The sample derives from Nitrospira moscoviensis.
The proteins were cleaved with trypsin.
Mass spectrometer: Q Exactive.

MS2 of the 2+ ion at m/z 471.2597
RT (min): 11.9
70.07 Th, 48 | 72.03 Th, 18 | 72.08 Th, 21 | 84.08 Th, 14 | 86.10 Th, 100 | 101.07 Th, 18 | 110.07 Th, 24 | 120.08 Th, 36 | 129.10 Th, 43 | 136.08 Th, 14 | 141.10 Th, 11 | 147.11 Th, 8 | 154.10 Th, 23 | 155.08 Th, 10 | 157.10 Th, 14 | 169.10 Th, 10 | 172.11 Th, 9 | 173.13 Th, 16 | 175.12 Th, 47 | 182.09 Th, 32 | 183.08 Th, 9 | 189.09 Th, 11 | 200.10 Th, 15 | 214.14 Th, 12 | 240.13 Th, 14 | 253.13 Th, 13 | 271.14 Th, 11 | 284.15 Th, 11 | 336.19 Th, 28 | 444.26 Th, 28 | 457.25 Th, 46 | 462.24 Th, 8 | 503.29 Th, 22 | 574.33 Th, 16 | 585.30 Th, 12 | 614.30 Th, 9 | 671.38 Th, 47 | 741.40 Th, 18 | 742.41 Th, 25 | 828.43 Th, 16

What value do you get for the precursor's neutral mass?
940.505 Da, found by subtracting 1.00728 from the m/z and multiplying the difference by 2.

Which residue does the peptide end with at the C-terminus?
Arginine, symbol R.

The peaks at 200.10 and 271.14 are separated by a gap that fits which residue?
The interval measures 71.04 and matches alanine (A), residue mass 71.04.

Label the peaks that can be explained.
175.12 is y1 +R, 503.29 is y4 +SQL, 574.33 is y5 +A, 671.38 is y6 +P, 336.19 is y6^2, 742.41 is y7 +A, 200.10 is b2 +QA, 271.14 is b3 +A, 182.09 is b2-H2O, 183.08 is b2-NH3, 253.13 is b3-H2O, 101.07 is a1, 172.11 is a2, 141.10 is int(AP-CO), 169.10 is int(AP), 240.13 is int(AAP), 70.07 is immonium P, 86.10 is immonium L/I

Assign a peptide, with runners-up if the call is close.
QAAPASQLR
Probability: 0.99

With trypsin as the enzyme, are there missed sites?
Zero.

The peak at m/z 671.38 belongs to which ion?
m/z 671.38 is due to y6, that is, the last 6 residues (PASQLR), charge 1+.